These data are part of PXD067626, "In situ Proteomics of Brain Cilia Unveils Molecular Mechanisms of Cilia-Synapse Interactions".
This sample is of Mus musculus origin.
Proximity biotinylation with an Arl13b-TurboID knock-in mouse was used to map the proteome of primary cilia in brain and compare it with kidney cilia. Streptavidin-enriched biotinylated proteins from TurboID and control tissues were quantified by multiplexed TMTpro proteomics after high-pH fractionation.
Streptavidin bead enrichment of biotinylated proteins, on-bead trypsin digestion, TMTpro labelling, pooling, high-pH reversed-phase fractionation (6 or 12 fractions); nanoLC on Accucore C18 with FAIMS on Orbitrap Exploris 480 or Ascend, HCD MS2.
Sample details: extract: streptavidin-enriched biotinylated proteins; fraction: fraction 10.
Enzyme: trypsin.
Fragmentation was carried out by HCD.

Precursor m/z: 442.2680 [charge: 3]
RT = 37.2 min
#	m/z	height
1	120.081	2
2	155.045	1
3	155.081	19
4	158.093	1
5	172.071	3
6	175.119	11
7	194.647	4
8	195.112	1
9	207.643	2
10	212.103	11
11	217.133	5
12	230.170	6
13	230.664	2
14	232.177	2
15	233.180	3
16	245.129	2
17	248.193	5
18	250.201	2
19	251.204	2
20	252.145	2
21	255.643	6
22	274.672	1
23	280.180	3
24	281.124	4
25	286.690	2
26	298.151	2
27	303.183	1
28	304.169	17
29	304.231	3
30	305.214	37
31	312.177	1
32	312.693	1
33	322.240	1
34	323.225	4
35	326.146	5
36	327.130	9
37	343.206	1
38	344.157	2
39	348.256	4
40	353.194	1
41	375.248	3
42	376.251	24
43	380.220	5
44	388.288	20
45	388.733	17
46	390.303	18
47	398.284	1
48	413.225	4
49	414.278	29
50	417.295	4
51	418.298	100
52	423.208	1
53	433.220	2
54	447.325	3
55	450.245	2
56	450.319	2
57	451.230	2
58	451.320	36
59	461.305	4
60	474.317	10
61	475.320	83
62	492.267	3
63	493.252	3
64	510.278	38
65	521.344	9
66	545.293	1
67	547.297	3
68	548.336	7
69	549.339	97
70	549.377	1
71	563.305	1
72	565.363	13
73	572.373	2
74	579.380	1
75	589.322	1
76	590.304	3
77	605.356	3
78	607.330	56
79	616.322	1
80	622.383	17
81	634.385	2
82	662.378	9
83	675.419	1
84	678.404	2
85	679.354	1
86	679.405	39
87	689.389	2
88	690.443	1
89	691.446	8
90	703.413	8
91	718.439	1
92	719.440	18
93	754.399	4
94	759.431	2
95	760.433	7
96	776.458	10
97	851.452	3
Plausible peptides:
#1 [+304.2071]-LMPGGNK[+304.2071] 0.99
Modifications: a TMTpro tag on the N-terminus and a TMTpro tag on K7 | Calculated monoisotopic mass: 1323.7830 Da | Share of listed intensity explained: 51% | From protein: 6-phosphogluconate dehydrogenase, decarboxylating (Pgd, Q9DCD0) | Location: 141-147 | Organism: Mus musculus | Precursor neutral mass: 1323.782 Da | Peptide ends: one end was not made by the enzyme
Fragment annotation: 155.08 -> int. PG | 172.07 -> int. GN | 212.10 -> int. PGG | 274.67 -> y2-NH3 2+ | 303.18 -> y3-NH3 2+ | 305.21 -> cleaved tag | 326.15 -> int. PGGN | 380.22 -> y5-NH3 2+ | 388.73 -> y5 2+ | 390.30 -> a1 | 418.30 -> b1 | 451.32 -> y1 | 521.34 -> a2 | 548.34 -> y2-NH3 | 549.34 -> b2 | 565.36 -> y2 | 605.36 -> y3-NH3 | 622.38 -> y3 | 662.38 -> y4-NH3 | 675.42 -> a4 | 679.41 -> y4 | 703.41 -> b4 | 759.43 -> y5-NH3 | 760.43 -> b5 | 776.46 -> y5